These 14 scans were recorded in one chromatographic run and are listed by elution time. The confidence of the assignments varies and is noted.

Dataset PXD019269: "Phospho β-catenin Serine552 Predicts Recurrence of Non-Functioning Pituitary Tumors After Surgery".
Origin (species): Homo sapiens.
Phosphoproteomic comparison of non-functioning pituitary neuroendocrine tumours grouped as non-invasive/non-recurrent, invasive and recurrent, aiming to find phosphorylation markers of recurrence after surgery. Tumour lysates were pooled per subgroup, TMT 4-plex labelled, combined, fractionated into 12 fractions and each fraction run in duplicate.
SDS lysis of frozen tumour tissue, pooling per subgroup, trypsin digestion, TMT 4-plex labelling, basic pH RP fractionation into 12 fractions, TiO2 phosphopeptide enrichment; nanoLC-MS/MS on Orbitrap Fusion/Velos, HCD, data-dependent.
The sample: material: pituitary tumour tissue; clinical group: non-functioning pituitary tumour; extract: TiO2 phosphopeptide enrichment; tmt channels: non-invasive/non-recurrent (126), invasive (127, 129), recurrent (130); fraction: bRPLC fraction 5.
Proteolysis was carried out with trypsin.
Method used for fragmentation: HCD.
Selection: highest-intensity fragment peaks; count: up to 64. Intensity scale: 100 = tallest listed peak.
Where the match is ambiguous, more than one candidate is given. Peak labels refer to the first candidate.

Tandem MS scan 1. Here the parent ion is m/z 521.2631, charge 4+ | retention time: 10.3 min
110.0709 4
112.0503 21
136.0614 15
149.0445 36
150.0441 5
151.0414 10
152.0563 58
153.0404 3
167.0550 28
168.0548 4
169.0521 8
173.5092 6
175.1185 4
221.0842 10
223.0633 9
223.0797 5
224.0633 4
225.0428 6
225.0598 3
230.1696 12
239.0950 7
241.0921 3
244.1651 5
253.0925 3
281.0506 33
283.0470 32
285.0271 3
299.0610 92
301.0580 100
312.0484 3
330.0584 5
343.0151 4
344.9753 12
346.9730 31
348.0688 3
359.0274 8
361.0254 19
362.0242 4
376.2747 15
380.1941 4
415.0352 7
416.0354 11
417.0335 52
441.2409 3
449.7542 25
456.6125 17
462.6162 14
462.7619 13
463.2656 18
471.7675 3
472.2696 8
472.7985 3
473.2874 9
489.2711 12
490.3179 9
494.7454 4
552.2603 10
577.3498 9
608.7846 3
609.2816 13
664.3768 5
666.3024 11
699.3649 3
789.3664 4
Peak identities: 376.2747 is y_1 +K(tmt) | 490.3179 is y_2 +N | 577.3498 is y_3 +S | 664.3768 is y_4 +S | 494.7454 is b_6^2 | 608.7846 is b_8^2 +NN | 473.2874 is y_2-NH3 | 230.1696 is whole tag | 609.2816 is b_8^2 13C
Possible identities:
  (tmt)-ERENTENNNSSSNK(tmt) with an M+1 precursor: 70%
  (tmt)-ERENTEN(deam)NNSSSNK(tmt): 10%
  (tmt)-EREN(deam)TENNNSSSNK(tmt): 10%
  another sequence or form: 10%
Organism: Homo sapiens; Observed mass: 2081.023 Da (M+1 peak)

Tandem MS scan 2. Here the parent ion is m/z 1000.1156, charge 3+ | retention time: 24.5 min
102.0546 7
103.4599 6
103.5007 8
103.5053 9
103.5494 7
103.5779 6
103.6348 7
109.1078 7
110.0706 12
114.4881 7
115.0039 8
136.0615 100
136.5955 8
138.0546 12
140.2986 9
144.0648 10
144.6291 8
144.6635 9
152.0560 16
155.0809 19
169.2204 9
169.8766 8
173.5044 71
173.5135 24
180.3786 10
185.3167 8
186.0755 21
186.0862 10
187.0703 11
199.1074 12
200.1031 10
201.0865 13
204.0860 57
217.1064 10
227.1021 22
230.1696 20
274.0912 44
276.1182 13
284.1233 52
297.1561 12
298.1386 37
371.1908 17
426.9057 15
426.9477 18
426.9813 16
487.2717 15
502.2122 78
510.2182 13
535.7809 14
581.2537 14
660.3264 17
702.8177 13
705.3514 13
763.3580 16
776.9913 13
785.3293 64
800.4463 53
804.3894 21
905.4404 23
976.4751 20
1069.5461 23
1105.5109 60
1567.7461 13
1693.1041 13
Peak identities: 276.1182 is y_3 +AEG | 502.2122 is y_5 +PE | 785.3293 is y_8 +PGE | 487.2717 is b_2 +(tmt)-EQ | 804.3894 is b_5 +SET | 905.4404 is b_6 +T | 976.4751 is b_7 +A | 1105.5109 is b_8 +E | 187.0703 is y_2-H2O | 284.1233 is int. EGP | 297.1561 is int. PAQ | 298.1386 is int. PEA | 510.2182 is int. PGEPE | 581.2537 is int. PGEPEA | 102.0546 is Imm-E | 230.1696 is whole tag
Possible identities:
  (tmt)-EQSETTAEGGQGQAQEGPAQPGEPEAEG: 90%
Theoretical neutral mass: 2997.3275 Da; Intensity explained: 35%; Organism: Homo sapiens; Observed mass: 2997.325 Da

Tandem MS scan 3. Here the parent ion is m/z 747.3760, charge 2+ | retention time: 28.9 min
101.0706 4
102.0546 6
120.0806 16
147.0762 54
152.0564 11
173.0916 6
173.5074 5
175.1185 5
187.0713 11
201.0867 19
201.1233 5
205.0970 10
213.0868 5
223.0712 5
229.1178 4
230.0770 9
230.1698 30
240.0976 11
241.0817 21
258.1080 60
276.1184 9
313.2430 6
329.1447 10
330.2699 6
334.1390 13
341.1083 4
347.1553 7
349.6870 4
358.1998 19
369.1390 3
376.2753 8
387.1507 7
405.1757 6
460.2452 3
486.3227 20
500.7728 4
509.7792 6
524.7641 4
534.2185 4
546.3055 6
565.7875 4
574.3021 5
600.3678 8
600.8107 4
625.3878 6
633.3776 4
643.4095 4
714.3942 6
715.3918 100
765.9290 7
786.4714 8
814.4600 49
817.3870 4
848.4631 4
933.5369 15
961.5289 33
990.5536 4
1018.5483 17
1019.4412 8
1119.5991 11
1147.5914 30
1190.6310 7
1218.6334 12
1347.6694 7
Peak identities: 147.0762 is y_1 +Q | 276.1184 is y_2 +E | 347.1553 is y_3 +A | 486.3227 is b_2 +K(tmt)Q | 600.3678 is b_3 +N | 715.3918 is b_4 +D | 814.4600 is b_5 +V | 961.5289 is b_6 +F | 1018.5483 is b_7 +G | 509.7792 is b_7^2 | 1147.5914 is b_8 +E | 574.3021 is b_8^2 | 1218.6334 is b_9 +A | 1347.6694 is b_10 +E | 258.1080 is y_2-H2O | 329.1447 is y_3-H2O | 500.7728 is b_7-H2O^2 | 565.7875 is b_8-NH3^2 | 600.8107 is b_9-H2O^2 | 330.2699 is a_1 | 933.5369 is a_6 | 990.5536 is a_7 | 1119.5991 is a_8 | 1190.6310 is a_9 | 173.0916 is int. EA-CO | 187.0713 is int. GE | 201.0867 is int. EA | 205.0970 is int. FG | 230.0770 is int. ND | 334.1390 is int. FGE | 387.1507 is int. GEAE | 405.1757 is int. FGEA | 101.0706 is Imm-Q | 102.0546 is Imm-E | 120.0806 is Imm-F | 230.1698 is whole tag
Possible identities:
  K(tmt)QNDVFGEAEQ: 98%
Theoretical neutral mass: 1492.7361 Da; Intensity explained: 77%; Organism: Homo sapiens; Observed mass: 1492.737 Da

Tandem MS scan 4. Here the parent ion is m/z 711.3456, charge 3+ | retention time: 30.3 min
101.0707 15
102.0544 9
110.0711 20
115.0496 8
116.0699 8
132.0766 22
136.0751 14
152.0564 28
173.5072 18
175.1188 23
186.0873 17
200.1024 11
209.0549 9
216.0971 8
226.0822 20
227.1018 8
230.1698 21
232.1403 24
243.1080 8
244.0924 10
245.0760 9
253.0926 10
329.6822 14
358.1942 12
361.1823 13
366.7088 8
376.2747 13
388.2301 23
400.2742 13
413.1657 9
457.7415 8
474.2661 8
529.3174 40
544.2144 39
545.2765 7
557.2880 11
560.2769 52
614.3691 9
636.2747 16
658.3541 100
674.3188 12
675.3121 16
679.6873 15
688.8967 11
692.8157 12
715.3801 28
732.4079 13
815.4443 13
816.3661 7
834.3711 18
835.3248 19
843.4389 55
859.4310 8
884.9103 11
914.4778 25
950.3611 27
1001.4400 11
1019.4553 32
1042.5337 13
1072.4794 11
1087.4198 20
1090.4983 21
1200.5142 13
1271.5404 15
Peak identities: 175.1188 is y_1 +R | 232.1403 is y_2 +G | 361.1823 is y_3 +E | 474.2661 is y_4 +L | 834.3711 is y_7 +C(cam)P(ox)S | 1019.4553 is y_9 +GQ | 1090.4983 is y_10 +A | 400.2742 is b_2 +(tmt)-GL | 529.3174 is b_3 +E | 658.3541 is b_4 +E | 715.3801 is b_5 +G | 843.4389 is b_6 +Q | 914.4778 is b_7 +A | 1042.5337 is b_8 +Q | 816.3661 is y_7-H2O | 1001.4400 is y_9-H2O | 1072.4794 is y_10-H2O | 815.4443 is a_6 | 101.0707 is Imm-Q | 102.0544 is Imm-E | 230.1698 is whole tag
Possible identities:
  (tmt)-GLEEGQAQAGQC(cam)P(ox)SLEGR: 75%
  another sequence or form: 25%
Observed mass: 2131.015 Da

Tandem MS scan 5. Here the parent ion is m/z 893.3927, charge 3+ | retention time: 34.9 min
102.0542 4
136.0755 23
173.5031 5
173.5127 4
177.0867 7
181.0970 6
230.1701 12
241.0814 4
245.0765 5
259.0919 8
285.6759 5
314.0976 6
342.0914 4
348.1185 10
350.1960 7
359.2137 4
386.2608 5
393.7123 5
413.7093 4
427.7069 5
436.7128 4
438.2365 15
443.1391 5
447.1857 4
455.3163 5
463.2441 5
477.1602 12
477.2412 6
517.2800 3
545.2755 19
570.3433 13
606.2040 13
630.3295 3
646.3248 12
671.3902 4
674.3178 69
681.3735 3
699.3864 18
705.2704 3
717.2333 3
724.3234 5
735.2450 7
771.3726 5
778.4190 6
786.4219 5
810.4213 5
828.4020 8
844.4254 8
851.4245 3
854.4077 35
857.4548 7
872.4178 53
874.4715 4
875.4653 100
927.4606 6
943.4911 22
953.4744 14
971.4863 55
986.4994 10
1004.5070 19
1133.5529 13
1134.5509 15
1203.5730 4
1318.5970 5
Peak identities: 177.0867 is y_2 +SA | 778.4190 is y_5 +K(tmt)DE | 875.4653 is y_6 +P | 438.2365 is y_6^2 | 1004.5070 is y_7 +E | 1133.5529 is y_8 +E | 359.2137 is b_1 +(tmt)-E | 545.2755 is b_3 +GE | 674.3178 is b_4 +E | 771.3726 is b_5 +P | 872.4178 is b_6 +T | 971.4863 is b_7 +V | 1134.5509 is b_8 +Y | 857.4548 is y_6-H2O | 986.4994 is y_7-H2O | 854.4077 is b_6-H2O | 953.4744 is b_7-H2O | 1203.5730 is b_9-H3PO4 | 1318.5970 is b_10-H3PO4 | 517.2800 is a_3 | 646.3248 is a_4 | 844.4254 is a_6 | 943.4911 is a_7 | 241.0814 is int. EE-H2O | 245.0765 is int. DE | 259.0919 is int. EE | 455.3163 is int. PK(tmt) | 570.3433 is int. PK(tmt)D | 699.3864 is int. EPK(tmt)D | 786.4219 is int. PK(tmt)DES | 102.0542 is Imm-E | 136.0755 is Imm-Y | 230.1701 is whole tag
Possible identities:
  (tmt)-EGEEPTVYS(ph)DEEEPK(tmt)DESA: 99%
Theoretical neutral mass: 2677.1573 Da; Intensity explained: 78%; Organism: Homo sapiens; Observed mass: 2677.156 Da

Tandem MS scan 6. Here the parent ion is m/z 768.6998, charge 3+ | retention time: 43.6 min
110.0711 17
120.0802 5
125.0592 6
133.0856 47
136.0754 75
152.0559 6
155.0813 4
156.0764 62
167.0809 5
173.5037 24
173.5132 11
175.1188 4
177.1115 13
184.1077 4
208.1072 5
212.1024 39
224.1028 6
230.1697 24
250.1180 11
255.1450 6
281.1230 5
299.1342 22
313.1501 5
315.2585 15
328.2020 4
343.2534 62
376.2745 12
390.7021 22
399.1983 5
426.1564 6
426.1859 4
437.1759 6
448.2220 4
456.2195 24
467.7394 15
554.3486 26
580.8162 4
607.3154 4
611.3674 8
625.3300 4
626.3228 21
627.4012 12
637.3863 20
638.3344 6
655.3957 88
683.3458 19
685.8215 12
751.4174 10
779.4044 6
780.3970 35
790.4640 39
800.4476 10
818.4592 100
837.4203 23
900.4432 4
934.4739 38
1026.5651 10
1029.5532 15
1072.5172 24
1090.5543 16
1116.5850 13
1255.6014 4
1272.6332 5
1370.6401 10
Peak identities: 156.0764 is y_1 +H | 255.1450 is y_2 +V | 399.1983 is y_4 +GS | 456.2195 is y_5 +G | 626.3228 is y_7 +GL | 683.3458 is y_8 +G | 780.3970 is y_9 +P | 390.7021 is y_9^2 | 837.4203 is y_10 +G | 934.4739 is y_11 +P | 467.7394 is y_11^2 | 343.2534 is b_1 +(tmt)-L | 554.3486 is b_3 +PN | 655.3957 is b_4 +T | 818.4592 is b_5 +Y | 1029.5532 is b_7 +PN | 1116.5850 is b_8 +S | 637.3863 is b_4-H2O | 800.4476 is b_5-H2O | 1272.6332 is b_10-H3PO4 | 315.2585 is a_1 | 627.4012 is a_4 | 790.4640 is a_5 | 155.0813 is int. PG | 184.1077 is int. PN-CO | 212.1024 is int. PN | 281.1230 is int. PNS-H2O | 299.1342 is int. PNS | 313.1501 is int. PNT | 110.0711 is Imm-H | 136.0754 is Imm-Y | 230.1697 is whole tag
Possible identities:
  (tmt)-LPNTYPNSSS(ph)PGPGGLGGSVH: 70%
  (tmt)-LPNTYPNSS(ph)SPGPGGLGGSVH: 30%
Organism: Homo sapiens; Observed mass: 2303.078 Da

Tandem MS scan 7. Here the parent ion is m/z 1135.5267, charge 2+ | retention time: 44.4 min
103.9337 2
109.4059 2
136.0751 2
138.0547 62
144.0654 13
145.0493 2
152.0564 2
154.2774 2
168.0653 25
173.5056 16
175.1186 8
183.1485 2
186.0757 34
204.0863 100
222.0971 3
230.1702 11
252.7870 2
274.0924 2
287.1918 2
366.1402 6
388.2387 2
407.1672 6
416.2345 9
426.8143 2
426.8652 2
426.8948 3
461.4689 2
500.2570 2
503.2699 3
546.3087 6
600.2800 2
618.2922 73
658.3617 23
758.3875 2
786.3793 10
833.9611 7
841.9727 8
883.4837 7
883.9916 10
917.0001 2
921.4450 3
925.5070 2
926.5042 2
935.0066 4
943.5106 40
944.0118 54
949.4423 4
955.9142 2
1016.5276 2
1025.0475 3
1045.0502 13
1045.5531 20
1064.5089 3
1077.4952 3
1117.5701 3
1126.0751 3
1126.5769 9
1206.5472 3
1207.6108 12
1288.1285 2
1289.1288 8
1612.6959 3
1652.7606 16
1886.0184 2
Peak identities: 175.1186 is y_1 +R | 658.3617 is y_6 | 1064.5089 is y_9 +YQD | 1652.7606 is y_14 | 287.1918 is b_1 +(tmt)-G | 416.2345 is b_2 +E | 503.2699 is b_3 +S | 618.2922 is b_4 +D | 786.3793 is b_6 +PA | 949.4423 is b_7 +Y | 1077.4952 is b_8 +Q | 1206.5472 is b_9 +Q(deam) | 1612.6959 is b_12 +YQD | 600.2800 is b_4-H2O | 388.2387 is a_2 | 758.3875 is a_6 | 921.4450 is a_7 | 136.0751 is Imm-Y | 230.1702 is whole tag
Possible identities:
  (tmt)-GESDPAYQQ(deam)YQDAANNLR: 95%
  (tmt)-GESDPAYQ(deam)QYQDAANNLR: 5%
Theoretical neutral mass: 2269.0450 Da; Intensity explained: 26%; Organism: Homo sapiens; Observed mass: 2269.039 Da

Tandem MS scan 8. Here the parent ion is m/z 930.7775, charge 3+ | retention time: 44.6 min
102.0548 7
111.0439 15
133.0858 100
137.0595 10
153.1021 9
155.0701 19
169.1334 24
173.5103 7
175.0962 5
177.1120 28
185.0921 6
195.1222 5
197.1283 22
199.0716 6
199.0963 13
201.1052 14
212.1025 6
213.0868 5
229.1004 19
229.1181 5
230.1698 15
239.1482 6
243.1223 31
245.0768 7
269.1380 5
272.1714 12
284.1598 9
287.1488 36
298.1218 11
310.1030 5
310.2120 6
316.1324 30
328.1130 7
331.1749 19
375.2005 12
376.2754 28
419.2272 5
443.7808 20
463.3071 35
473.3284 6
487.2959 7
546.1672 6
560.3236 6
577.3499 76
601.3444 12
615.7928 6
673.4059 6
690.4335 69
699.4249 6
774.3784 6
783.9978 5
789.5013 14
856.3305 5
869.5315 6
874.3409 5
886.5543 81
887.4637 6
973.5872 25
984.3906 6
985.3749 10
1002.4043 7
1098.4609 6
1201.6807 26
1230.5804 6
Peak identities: 376.2754 is y_1 +K(tmt) | 463.3071 is y_2 +S | 577.3499 is y_3 +N | 690.4335 is y_4 +L | 789.5013 is y_5 +V | 886.5543 is y_6 +P | 443.7808 is y_6^2 | 973.5872 is y_7 +S | 487.2959 is y_7^2 | 1201.6807 is y_9 +PM | 601.3444 is y_9^2 | 229.1181 is b_2 +ID | 874.3409 is b_8 | 1002.4043 is b_9 +Q | 560.3236 is y_3-NH3 | 673.4059 is y_4-NH3 | 869.5315 is y_6-NH3 | 856.3305 is b_8-H2O | 984.3906 is b_9-H2O | 985.3749 is b_9-NH3 | 1098.4609 is b_10-NH3 | 169.1334 is int. PV-CO | 185.0921 is int. SP | 197.1283 is int. PV | 201.1052 is int. PM-CO | 229.1004 is int. PM | 245.0768 is int. DE | 284.1598 is int. SPV | 298.1218 is int. PMS-H2O | 310.2120 is int. PVL | 316.1324 is int. PMS | 102.0548 is Imm-E | 230.1698 is whole tag
Possible identities:
  IDEDGENTQIEDTEPMSPVLNSK(tmt): 99%
Theoretical neutral mass: 2789.3116 Da; Intensity explained: 60%; Organism: Homo sapiens; Observed mass: 2789.311 Da

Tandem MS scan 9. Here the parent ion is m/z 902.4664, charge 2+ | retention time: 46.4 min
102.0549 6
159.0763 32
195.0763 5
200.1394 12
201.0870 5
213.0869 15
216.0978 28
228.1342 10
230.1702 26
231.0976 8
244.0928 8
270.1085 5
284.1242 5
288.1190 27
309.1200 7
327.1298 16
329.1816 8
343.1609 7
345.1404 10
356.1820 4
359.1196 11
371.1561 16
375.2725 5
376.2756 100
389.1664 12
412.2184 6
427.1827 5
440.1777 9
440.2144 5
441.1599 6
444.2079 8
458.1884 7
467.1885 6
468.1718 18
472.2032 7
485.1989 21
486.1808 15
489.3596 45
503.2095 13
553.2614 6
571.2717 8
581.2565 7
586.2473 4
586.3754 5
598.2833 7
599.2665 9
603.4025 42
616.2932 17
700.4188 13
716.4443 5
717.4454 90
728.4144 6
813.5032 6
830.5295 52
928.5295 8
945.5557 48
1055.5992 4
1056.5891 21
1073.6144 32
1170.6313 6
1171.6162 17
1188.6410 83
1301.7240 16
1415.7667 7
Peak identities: 376.2756 is y_1 +K(tmt) | 489.3596 is y_2 +L | 603.4025 is y_3 +N | 717.4454 is y_4 +N | 830.5295 is y_5 +I | 945.5557 is y_6 +D | 1073.6144 is y_7 +Q | 1188.6410 is y_8 +D | 1301.7240 is y_9 +I | 1415.7667 is y_10 +N | 159.0763 is b_2 +SA | 288.1190 is b_3 +E | 389.1664 is b_4 +T | 503.2095 is b_5 +N | 616.2932 is b_6 +I | 586.3754 is y_3-NH3 | 700.4188 is y_4-NH3 | 813.5032 is y_5-NH3 | 928.5295 is y_6-NH3 | 1055.5992 is y_7-H2O | 1056.5891 is y_7-NH3 | 1170.6313 is y_8-H2O | 1171.6162 is y_8-NH3 | 270.1085 is b_3-H2O | 371.1561 is b_4-H2O | 485.1989 is b_5-H2O | 486.1808 is b_5-NH3 | 598.2833 is b_6-H2O | 599.2665 is b_6-NH3 | 200.1394 is int. NI-CO | 201.0870 is int. AE | 213.0869 is int. ET-H2O | 216.0978 is int. TN | 228.1342 is int. NI | 231.0976 is int. ET | 244.0928 is int. DQ | 327.1298 is int. ETN-H2O | 329.1816 is int. TNI | 343.1609 is int. NID | 345.1404 is int. ETN | 359.1196 is int. DQD | 444.2079 is int. TNID | 472.2032 is int. IDQD | 102.0549 is Imm-E | 230.1702 is whole tag
Possible identities:
  SAETNIDQDINNLK(tmt): 99%
Theoretical neutral mass: 1802.9213 Da; Intensity explained: 89%; Organism: Homo sapiens; Observed mass: 1802.918 Da

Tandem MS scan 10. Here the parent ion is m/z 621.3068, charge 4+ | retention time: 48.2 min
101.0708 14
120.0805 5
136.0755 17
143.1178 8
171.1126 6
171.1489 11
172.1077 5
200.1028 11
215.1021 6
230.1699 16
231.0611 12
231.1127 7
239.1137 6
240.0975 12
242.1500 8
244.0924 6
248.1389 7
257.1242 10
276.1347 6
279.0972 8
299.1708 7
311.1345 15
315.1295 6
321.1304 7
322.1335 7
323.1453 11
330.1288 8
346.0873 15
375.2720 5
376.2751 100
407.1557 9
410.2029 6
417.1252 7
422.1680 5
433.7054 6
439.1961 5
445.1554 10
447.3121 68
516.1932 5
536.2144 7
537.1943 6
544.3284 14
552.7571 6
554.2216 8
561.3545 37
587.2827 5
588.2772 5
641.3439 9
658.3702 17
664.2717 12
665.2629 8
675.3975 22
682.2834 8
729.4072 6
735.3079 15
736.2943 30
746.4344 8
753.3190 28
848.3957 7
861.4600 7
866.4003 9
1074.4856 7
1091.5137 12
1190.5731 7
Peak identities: 376.2751 is y_1 +K(tmt) | 447.3121 is y_2 +A | 561.3545 is y_3 +N | 675.3975 is y_4 +N | 746.4344 is y_5 +A | 861.4600 is y_6 +D | 1091.5137 is y_8 +DD | 1190.5731 is y_9 +V | 276.1347 is b_2 +QF | 439.1961 is b_3 +Y | 554.2216 is b_4 +D | 682.2834 is b_5 +Q | 753.3190 is b_6 +A | 866.4003 is b_7 +L | 544.3284 is y_3-NH3 | 658.3702 is y_4-NH3 | 729.4072 is y_5-NH3 | 1074.4856 is y_8-NH3 | 587.2827 is y_9-NH3^2 | 422.1680 is b_3-NH3 | 536.2144 is b_4-H2O | 537.1943 is b_4-NH3 | 664.2717 is b_5-H2O | 735.3079 is b_6-H2O | 736.2943 is b_6-NH3 | 848.3957 is b_7-H2O | 101.0708 is a_1 | 248.1389 is a_2 | 143.1178 is int. AV-CO | 171.1126 is int. AV | 172.1077 is int. QA-CO | 200.1028 is int. QA | 215.1021 is int. VD | 231.0611 is int. DD | 242.1500 is int. LQ | 244.0924 is int. DQ | 257.1242 is int. QQ | 279.0972 is int. YD | 299.1708 is int. QAV | 315.1295 is int. DQA | 330.1288 is int. VDD | 346.0873 is int. DDD | 407.1557 is int. YDQ | 417.1252 is int. DDDA | 445.1554 is int. VDDD | 120.0805 is Imm-F | 136.0755 is Imm-Y | 230.1699 is whole tag
Possible identities:
  QFYDQALQQAVVDDDANNAK(tmt): 99%
Theoretical neutral mass: 2481.1975 Da; Intensity explained: 84%; Organism: Homo sapiens; Observed mass: 2481.198 Da

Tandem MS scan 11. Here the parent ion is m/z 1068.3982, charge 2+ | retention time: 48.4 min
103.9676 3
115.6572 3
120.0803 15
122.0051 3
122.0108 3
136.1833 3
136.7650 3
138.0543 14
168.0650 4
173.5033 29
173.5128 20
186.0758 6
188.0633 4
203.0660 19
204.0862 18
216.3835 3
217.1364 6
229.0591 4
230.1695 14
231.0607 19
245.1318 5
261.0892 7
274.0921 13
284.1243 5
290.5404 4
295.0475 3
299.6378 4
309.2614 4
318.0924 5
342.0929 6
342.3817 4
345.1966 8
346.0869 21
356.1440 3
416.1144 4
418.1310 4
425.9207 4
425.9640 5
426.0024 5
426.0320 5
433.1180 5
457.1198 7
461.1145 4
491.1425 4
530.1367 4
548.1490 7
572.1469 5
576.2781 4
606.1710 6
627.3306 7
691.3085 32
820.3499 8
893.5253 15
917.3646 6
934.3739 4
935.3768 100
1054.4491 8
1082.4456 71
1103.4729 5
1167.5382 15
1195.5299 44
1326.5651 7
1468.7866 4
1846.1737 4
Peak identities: 345.1966 is b_1 +(tmt)-D | 576.2781 is b_4 +SGS | 691.3085 is b_5 +D | 820.3499 is b_6 +E | 935.3768 is b_7 +D | 1082.4456 is b_8 +F | 1195.5299 is b_9 +L | 1326.5651 is b_10 +M | 203.0660 is y_2-H2O | 318.0924 is y_3-H2O | 433.1180 is y_4-H2O | 548.1490 is y_5-H2O | 917.3646 is b_7-H2O | 1054.4491 is a_8 | 1167.5382 is a_9 | 217.1364 is int. LM-CO | 231.0607 is int. DD | 245.1318 is int. LM | 261.0892 is int. ME | 346.0869 is int. DDD | 461.1145 is int. DDDD | 491.1425 is int. MEDD | 120.0803 is Imm-F | 230.1695 is whole tag
Possible identities:
  (tmt)-DSGSDEDFLMEDDDDSD: 99%
Theoretical neutral mass: 2134.7847 Da; Intensity explained: 63%; Organism: Homo sapiens; Observed mass: 2134.782 Da

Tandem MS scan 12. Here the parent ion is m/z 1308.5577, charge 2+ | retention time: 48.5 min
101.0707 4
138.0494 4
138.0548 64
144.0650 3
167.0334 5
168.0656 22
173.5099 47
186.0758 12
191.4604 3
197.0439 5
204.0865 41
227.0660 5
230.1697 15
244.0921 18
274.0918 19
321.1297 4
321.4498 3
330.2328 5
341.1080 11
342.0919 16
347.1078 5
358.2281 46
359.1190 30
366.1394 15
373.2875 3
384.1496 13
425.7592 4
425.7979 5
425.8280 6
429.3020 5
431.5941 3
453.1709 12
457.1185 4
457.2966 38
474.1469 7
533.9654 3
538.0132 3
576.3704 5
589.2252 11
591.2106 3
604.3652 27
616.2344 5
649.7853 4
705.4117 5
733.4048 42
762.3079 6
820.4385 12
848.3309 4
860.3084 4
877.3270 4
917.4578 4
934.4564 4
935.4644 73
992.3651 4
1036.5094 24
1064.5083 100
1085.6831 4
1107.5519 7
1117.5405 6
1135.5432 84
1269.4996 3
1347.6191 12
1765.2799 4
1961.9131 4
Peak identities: 848.3309 is y_7 | 358.2281 is b_1 +(tmt)-Q | 457.2966 is b_2 +V | 604.3652 is b_3 +F | 733.4048 is b_4 +E | 820.4385 is b_5 +S | 935.4644 is b_6 +D | 1064.5083 is b_7 +E | 1135.5432 is b_8 +A | 1347.6191 is b_10 +PD | 917.4578 is b_6-H2O | 1117.5405 is b_8-H2O | 330.2328 is a_1 | 429.3020 is a_2 | 576.3704 is a_3 | 705.4117 is a_4 | 1036.5094 is a_7 | 1107.5519 is a_8 | 244.0921 is int. QD | 359.1190 is int. QDD | 384.1496 is int. PDGN | 474.1469 is int. DDQD | 101.0707 is Imm-Q | 230.1697 is whole tag
Possible identities:
  (tmt)-QVFESDEAPDGNSYQDDQDDL: 99%
Theoretical neutral mass: 2615.0986 Da; Intensity explained: 60%; Organism: Homo sapiens; Observed mass: 2615.101 Da

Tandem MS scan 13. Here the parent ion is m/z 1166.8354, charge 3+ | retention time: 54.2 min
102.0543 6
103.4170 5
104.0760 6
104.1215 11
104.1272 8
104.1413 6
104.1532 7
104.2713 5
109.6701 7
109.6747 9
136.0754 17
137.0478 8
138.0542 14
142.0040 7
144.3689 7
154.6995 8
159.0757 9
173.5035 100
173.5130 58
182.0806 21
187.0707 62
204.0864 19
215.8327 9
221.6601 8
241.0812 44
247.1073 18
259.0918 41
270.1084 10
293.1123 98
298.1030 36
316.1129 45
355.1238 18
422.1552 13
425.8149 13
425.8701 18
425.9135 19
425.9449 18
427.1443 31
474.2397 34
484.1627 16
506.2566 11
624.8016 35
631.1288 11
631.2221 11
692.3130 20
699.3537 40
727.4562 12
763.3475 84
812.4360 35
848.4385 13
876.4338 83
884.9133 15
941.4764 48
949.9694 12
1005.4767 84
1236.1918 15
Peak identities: 474.2397 is b_2 +(tmt)-ED | 692.3130 is b_4 +M(ox)A | 763.3475 is b_5 +A | 876.4338 is b_6 +L | 1005.4767 is b_7 +E | 187.0707 is y_2-H2O | 316.1129 is y_3-H2O | 631.2221 is y_6-H2O | 699.3537 is b_5-CH4SO | 812.4360 is b_6-CH4SO | 941.4764 is b_7-CH4SO | 848.4385 is a_6 | 422.1552 is int. YEE | 102.0543 is Imm-E | 136.0754 is Imm-Y
Possible identities:
  (tmt)-EDM(ox)AALEK(tmt)DYEEVGVDS(ph)VEGEGEEEGE: 50%
  (tmt)-EDM(ox)AALEK(tmt)DY(ph)EEVGVDSVEGEGEEEGE: 5%
  another sequence or form: 45%
Observed mass: 3497.484 Da

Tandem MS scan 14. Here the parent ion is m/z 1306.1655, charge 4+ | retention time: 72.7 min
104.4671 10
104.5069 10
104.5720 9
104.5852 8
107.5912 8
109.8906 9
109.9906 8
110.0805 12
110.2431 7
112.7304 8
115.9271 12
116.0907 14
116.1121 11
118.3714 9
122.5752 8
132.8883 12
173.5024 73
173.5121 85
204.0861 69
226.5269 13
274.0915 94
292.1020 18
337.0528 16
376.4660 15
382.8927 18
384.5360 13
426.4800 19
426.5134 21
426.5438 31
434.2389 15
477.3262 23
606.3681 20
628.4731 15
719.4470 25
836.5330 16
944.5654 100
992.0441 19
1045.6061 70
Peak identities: 477.3262 is y_2 +TK(tmt) | 606.3681 is y_3 +E | 719.4470 is y_4 +L
Possible identities:
  (tmt)-AIC(cam)VGPEN(deam)MQIMYPAIFDQLLAFVEFSC(cam)K(tmt)PPQYGQLETK(tmt): 25%
  (tmt)-AIC(cam)VGPENMQIMYPAIFDQLLAFVEFSC(cam)K(tmt)PPQYGQLETK(tmt) with an M+1 precursor: 10%
  (tmt)-AIC(cam)VGPENMQIMYPAIFDQLLAFVEFSC(cam)K(tmt)PPQYGQ(deam)LETK(tmt): 10%
  (tmt)-AIC(cam)VGPENMQIMYPAIFDQ(deam)LLAFVEFSC(cam)K(tmt)PPQYGQLETK(tmt): 5%
  another sequence or form: 50%
Observed mass: 5220.633 Da